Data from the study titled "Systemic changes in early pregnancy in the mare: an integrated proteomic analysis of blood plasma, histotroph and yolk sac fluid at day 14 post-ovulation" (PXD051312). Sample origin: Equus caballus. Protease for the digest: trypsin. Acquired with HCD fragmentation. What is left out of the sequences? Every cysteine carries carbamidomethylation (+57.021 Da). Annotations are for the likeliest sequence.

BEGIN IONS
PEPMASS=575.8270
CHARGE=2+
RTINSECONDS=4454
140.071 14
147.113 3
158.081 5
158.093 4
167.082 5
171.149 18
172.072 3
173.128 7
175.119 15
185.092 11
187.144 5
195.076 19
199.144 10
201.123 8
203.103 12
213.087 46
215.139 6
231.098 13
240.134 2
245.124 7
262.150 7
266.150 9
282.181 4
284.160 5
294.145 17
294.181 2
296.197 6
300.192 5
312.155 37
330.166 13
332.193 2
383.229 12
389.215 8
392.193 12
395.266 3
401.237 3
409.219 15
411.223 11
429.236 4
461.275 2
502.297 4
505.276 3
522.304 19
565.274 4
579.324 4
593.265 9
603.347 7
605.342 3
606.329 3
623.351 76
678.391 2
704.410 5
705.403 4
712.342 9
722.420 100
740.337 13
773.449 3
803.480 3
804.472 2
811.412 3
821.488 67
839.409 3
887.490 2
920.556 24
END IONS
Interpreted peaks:
  158.093 y1-NH3
  171.149 internal-VV-CO
  173.128 internal-TV-CO
  175.119 y1
  187.144 internal-TL-CO
  199.144 internal-VV
  201.123 internal-TV
  203.103 a2
  213.087 b2-H2O
  215.139 internal-TL
  231.098 b2
  245.124 y2-NH3
  262.150 y2
  282.181 internal-TVV-H2O
  300.192 internal-TVV
  312.155 b3-H2O
  330.166 b3
  392.193 y3-NH3
  401.237 a4
  409.219 y3
  411.223 b4-H2O
  429.236 b4
  461.275 internal-VTLF
  502.297 y9-H2O++
  505.276 y4-NH3
  522.304 y4
  605.342 y5-H2O
  606.329 y5-NH3
  623.351 y5
  704.410 y6-H2O
  722.420 y6
  803.480 y7-H2O
  821.488 y7
  920.556 y8
Best candidate: ETVVVTLFSR
Assignment confidence: 0.99
Modified residues: none | Formula: C52H87N13O16 | Calculated monoisotopic mass: 1149.6394 Da | Mass error: +0.1 ppm | Backbone bonds with an ion: 8 of 9 | Neutral mass: 1149.639 Da | Order not shown by the fragments: E1-T2